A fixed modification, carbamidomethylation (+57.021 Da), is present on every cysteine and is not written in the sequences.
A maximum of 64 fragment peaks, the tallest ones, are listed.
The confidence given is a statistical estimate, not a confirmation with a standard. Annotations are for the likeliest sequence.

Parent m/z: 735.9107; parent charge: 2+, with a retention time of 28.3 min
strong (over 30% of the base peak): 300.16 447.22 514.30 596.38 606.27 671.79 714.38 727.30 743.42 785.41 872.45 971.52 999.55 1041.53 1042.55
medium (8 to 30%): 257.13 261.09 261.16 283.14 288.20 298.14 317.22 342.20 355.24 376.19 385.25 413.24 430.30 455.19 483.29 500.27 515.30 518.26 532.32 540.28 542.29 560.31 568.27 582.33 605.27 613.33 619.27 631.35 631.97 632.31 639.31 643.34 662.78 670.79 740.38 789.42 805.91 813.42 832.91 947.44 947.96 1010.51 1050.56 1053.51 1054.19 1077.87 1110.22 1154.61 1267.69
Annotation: 317.22: y3 +LGK; 430.30: y4 +I; 813.42: b7; 1041.53: b9 +ID; 1154.61: b10 +I; 1267.69: b11 +L; 568.27: b5-NH3
Best hit: AREVEEVIDILGK (very likely, 90%)
Mods: none; Precursor mass error: -1.4 ppm; Matched intensity: 10%; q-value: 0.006; Protein: ClpA/B family protein (MXAN_4178, Q1D4S0); Organism: Myxococcus xanthus; Precursor neutral mass: 1469.807 Da
Likely also present: LIQQLPEGGNIAVSAAEPELR [z=3] - 288.20: y2; 355.24: b3; 483.29: b4; 514.30: y4; 596.38: b5; 643.34: y5; 785.41: y7; 872.45: y8; 971.52: y9; 1050.56: b10

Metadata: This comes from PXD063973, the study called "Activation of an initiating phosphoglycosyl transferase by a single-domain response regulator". The sample originates from Myxococcus xanthus DK 1622. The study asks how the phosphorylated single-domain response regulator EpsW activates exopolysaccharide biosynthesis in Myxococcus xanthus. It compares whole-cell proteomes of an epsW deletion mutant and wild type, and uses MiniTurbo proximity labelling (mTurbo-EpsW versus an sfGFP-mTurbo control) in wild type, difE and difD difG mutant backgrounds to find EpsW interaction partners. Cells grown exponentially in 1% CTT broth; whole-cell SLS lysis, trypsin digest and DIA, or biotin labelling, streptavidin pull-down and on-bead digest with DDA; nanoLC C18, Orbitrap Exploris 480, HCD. Sample conditions: strain: DK1622 background; material: cells. The peptides result from digestion with trypsin. The peptide ions were fragmented by HCD; the mass spectrometer was Orbitrap Exploris 480.